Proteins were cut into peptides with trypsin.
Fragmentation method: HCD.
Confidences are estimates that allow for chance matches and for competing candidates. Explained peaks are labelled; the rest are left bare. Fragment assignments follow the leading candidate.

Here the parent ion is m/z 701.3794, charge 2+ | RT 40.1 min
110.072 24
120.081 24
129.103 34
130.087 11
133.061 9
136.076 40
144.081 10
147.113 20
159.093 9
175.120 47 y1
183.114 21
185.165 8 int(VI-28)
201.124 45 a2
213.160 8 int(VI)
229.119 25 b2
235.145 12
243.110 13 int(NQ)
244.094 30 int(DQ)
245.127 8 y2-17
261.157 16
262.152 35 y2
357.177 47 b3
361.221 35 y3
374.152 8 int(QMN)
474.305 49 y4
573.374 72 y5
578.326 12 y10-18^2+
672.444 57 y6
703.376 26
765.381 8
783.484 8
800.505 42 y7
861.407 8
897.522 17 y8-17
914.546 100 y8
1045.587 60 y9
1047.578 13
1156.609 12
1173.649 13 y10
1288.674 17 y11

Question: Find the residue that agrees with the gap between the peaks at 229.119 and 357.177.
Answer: Here the gap is 128.058, a match for glutamine (Q) with its residue mass of 128.059.

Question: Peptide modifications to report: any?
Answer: No, there is none to report.

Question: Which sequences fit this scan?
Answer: IDQMNQVVIVSR
Posterior probability: 0.99
Other possibilities: none in contention

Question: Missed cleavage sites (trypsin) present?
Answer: No missed sites.

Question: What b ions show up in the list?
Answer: b2 and b3.

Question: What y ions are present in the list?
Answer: y1, y2, y3, y4, y5, y6, y7, y8, y9, y10 and y11.